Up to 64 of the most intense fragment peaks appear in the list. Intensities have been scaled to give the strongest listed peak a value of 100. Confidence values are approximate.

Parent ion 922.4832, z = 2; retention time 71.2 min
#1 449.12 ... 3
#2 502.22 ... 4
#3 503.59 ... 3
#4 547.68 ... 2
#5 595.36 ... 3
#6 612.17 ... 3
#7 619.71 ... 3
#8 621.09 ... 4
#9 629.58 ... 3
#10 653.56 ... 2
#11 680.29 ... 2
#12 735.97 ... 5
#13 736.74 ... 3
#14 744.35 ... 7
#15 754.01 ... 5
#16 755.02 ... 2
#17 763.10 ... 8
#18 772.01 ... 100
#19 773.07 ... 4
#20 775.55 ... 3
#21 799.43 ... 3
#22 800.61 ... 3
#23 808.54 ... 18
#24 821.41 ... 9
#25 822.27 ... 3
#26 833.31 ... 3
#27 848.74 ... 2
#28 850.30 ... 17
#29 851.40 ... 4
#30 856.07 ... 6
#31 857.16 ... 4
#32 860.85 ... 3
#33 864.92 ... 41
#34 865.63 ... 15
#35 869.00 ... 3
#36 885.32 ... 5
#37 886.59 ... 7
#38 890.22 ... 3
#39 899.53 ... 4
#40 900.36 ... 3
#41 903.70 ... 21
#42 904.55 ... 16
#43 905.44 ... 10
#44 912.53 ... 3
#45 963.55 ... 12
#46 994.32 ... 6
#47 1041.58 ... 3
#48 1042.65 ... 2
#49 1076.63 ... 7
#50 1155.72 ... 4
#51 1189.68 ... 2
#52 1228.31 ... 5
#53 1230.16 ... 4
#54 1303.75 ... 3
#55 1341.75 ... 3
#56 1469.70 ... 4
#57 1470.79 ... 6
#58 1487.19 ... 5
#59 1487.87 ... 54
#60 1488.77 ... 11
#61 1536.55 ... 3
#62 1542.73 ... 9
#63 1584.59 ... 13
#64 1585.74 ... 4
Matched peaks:
850.30  y7+
963.55  y8+
1076.63  y9+
1189.68  y10+
595.36  y10++
1303.75  y11+
1487.87  y13+
744.35  y13++
808.54  y14++
864.92  y15++
1584.59  b14+
833.31  y7-NH3+
851.40  y7+ 13C
1488.77  y13+ 13C
1585.74  b14+ 13C
Shortlist: {"DIKPSNLLLNSNC[Carbamidomethyl]DLK": "toss-up", "DLKPSNLLINSNC[Carbamidomethyl]DLK": "toss-up"}
Leucine and isoleucine cannot be told apart here.

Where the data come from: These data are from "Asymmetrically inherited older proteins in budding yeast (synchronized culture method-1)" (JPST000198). The analysed material came from Saccharomyces cerevisiae. For digestion, trypsin was used. The measurements were made on LTQ Orbitrap. Fragment m/z values are accurate only to about 0.5.